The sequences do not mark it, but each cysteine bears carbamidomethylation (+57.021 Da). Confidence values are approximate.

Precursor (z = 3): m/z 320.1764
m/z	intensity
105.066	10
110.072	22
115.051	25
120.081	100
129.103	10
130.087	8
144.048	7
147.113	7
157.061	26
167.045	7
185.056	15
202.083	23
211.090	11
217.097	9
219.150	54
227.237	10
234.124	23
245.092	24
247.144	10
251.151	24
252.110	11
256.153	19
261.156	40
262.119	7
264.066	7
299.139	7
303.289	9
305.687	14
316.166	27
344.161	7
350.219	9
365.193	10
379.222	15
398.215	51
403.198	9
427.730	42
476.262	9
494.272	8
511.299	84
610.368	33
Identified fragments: Imm-F = 120.081; y4 = 511.299; FV-CO internal = 219.150; y3 = 398.215; y7-NH3 2+ = 427.730; y2 = 261.156; y5 = 610.368; LH internal = 251.151; NF-CO internal = 234.124; b2 = 202.083; Imm-H = 110.072; y4 2+ = 256.153; b2-NH3 = 185.056; y6 2+ = 379.222; y5 2+ = 305.687; HN internal = 252.110; FV internal = 247.144; LHN internal = 365.193; y1-H2O = 129.103; VLH internal = 350.219; y4-NH3 = 494.272; y1-NH3 = 130.087; y1 = 147.113; NF internal = 262.119
Peptide call: SNFVLHNK
Posterior probability: 99%
Could also be: -
Mods: none
Monoisotopic mass: 957.5032 Da
Precursor error: +4.3 ppm
Species: Homo sapiens
Precursor neutral mass: 957.507 Da

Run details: The sample was sourced from Homo sapiens. Protease for the digest: trypsin. Fragmentation was done with HCD.